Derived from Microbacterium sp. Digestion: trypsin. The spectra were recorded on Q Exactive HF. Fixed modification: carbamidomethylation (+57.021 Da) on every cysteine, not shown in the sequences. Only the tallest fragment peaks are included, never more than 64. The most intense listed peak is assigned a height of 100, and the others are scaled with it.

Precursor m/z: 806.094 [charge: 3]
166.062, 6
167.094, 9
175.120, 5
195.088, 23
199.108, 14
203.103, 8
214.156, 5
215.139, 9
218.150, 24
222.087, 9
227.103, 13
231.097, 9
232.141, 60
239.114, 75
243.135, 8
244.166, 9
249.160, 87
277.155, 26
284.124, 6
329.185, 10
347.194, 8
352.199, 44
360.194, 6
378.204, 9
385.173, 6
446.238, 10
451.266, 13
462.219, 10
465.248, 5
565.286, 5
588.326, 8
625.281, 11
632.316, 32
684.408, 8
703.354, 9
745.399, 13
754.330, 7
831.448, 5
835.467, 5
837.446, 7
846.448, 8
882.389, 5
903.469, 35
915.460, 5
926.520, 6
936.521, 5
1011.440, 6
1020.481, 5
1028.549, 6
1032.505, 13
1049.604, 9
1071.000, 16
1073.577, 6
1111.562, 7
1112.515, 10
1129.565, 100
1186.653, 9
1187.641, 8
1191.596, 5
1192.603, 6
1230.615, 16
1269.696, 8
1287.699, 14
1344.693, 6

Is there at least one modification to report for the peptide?
No, none to report.

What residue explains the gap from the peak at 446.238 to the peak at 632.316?
The gap is 186.078, which matches tryptophan (W), residue mass 186.079.

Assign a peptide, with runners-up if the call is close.
THLVHDKLELTPEGTIWVDGR [99%]

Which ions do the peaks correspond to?
175.120: y1
199.108: TP internal
215.139: LT internal
227.103: PE internal
232.141: y2
239.114: b2
243.135: LE internal
284.124: PEG internal
352.199: b3
385.173: TPEG internal
446.238: y4
451.266: b4
465.248: LVHD internal
565.286: y10++
588.326: b5
632.316: y5
703.354: b6
745.399: y6
831.448: b7
846.448: y7
903.469: y8
926.520: b8-H2O
1032.505: y9
1073.577: b9
1111.562: y10-H2O
1129.565: y10
1186.653: b10
1230.615: y11
1269.696: b11-H2O
1287.699: b11
Probable co-eluting peptide: LYTESLVGRGDITEQEYDEAK/3 at m/z 806.06, with y2 218.150, b2 277.155, y3 347.194, b3 378.204, y4 462.219, y5 625.281, y6 754.330, y7 882.389, b11 1191.596